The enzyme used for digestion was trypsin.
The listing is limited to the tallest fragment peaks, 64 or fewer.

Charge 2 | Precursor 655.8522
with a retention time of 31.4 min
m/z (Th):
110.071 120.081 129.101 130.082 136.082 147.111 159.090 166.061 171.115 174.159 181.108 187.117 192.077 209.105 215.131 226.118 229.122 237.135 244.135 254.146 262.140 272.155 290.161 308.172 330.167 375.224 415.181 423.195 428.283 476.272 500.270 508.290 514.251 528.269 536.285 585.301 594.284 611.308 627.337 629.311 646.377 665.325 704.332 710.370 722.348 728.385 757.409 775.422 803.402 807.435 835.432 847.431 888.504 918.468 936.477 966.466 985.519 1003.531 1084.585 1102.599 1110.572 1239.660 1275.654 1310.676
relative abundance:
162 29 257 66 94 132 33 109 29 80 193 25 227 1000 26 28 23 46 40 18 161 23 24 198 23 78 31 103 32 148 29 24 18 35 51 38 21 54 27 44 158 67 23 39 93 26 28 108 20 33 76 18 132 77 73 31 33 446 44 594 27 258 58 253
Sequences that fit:
- AHVDLEGLTLDK	0.99
PTMs: none
Precursor error: +1.6 ppm
Intensity explained: 76%
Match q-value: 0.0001
Precursor neutral mass: 1309.690 Da
Order not shown by the fragments: none
Matched peaks: 110.071 (immonium H), 129.101 (y1-H2O), 147.111 (y1), 171.115 (internal GL), 181.108 (a2), 209.105 (b2), 237.135 (internal HV), 262.140 (y2), 290.161 (b3-H2O), 308.172 (b3), 330.167 (internal TLD), 375.224 (y3), 415.181 (internal DLEG), 423.195 (b4), 476.272 (y4), 508.290 (a5), 536.285 (b5), 646.377 (y6), 665.325 (b6), 704.332 (b7-H2O), 722.348 (b7), 757.409 (y7-H2O), 775.422 (y7), 807.435 (a8), 835.432 (b8), 888.504 (y8), 918.468 (b9-H2O), 936.477 (b9), 985.519 (y9-H2O), 1003.531 (y9), 1084.585 (y10-H2O), 1102.599 (y10), 1239.660 (y11)